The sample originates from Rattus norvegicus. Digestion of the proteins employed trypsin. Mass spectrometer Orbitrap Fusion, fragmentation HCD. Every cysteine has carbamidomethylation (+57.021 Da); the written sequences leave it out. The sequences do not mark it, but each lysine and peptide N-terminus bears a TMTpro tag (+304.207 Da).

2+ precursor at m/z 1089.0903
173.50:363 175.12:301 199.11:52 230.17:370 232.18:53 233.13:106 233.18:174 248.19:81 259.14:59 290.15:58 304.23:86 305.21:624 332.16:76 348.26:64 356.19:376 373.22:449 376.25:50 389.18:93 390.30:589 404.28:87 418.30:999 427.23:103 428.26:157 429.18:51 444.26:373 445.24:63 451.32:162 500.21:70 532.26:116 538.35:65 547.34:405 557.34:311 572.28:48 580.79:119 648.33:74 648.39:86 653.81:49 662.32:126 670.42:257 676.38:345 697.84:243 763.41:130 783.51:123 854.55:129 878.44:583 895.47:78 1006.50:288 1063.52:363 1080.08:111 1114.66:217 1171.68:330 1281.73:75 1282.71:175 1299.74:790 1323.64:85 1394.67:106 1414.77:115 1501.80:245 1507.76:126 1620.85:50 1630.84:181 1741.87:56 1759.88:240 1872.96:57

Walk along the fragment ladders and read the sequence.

The precursor at m/z 1089.0903, charge 2+, has a neutral mass of 2176.166 Da.

y ions, from the C-terminus, starting at water plus a proton (19.018):
y1 175.12: +156.10 = R
y3 373.22: +198.10 = possibly P + T (order not shown)
y4 444.26: +71.04 = A
y5 557.34: +113.08 = L/I
y6 670.42: +113.08 = L/I
y7 783.51: +113.09 = L/I
y8 854.55: +71.04 = A
y10 1114.66: +260.11 = possibly L/I + M(+15.99), or P + Y (order not shown)
y11 1171.68: +57.02 = G
y12 1299.74: +128.06 = Q
y13 1414.77: +115.03 = D
y14 1501.80: +87.03 = S
y15 1630.84: +129.04 = E
y16 1759.88: +129.04 = E
Step from the final y ion to the whole peptide (MH+): 417.29 = L/I with the terminal +304.21

b ions: N-terminus first, starting mass one proton (1.007):
b1 418.30: +417.29 = L/I with the terminal +304.21
b2 547.34: +129.04 = E
b3 676.38: +129.04 = E
b4 763.41: +87.03 = S
b5 878.44: +115.03 = D
b6 1006.50: +128.06 = Q
b7 1063.52: +57.02 = G
b9 1323.64: +260.12 = possibly L/I + M(+15.99), or P + Y (order not shown)
b10 1394.67: +71.03 = A
b11 1507.76: +113.09 = L/I
b12 1620.85: +113.09 = L/I

Partial sequence: LEESDQG<260.12>ALLLA<198.10>R. Mass does not tell L from I, so L stands for either.

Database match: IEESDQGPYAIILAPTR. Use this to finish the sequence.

- PY: calculated 260.116, observed 260.12
- PT: calculated 198.100, observed 198.10
The whole peptide comes to 2176.170 Da, against 2176.166 measured.

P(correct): 99%
Peak assignments:
- y1, 175.12
- PT internal, 199.11
- y2-NH3, 259.14
- cleaved tag, 305.21
- PYA internal, 332.16
- y3-NH3, 356.19
- y3, 373.22
- GPYA internal, 389.18
- a1, 390.30
- b1, 418.30
- y4-NH3, 427.23
- y4, 444.26
- PYAI internal, 445.24
- b2, 547.34
- y5, 557.34
- a3, 648.39
- y6, 670.42
- b3, 676.38
- b4, 763.41
- y7, 783.51
- y8, 854.55
- b5, 878.44
- b6, 1006.50
- b7, 1063.52
- precursor-H2O++, 1080.08
- y10, 1114.66
- y11, 1171.68
- y12-H2O, 1281.73
- y12-NH3, 1282.71
- y12, 1299.74
- b9, 1323.64
- b10, 1394.67
- y13, 1414.77
- y14, 1501.80
- b11, 1507.76
- b12, 1620.85
- y15, 1630.84
- y16-H2O, 1741.87
- y16, 1759.88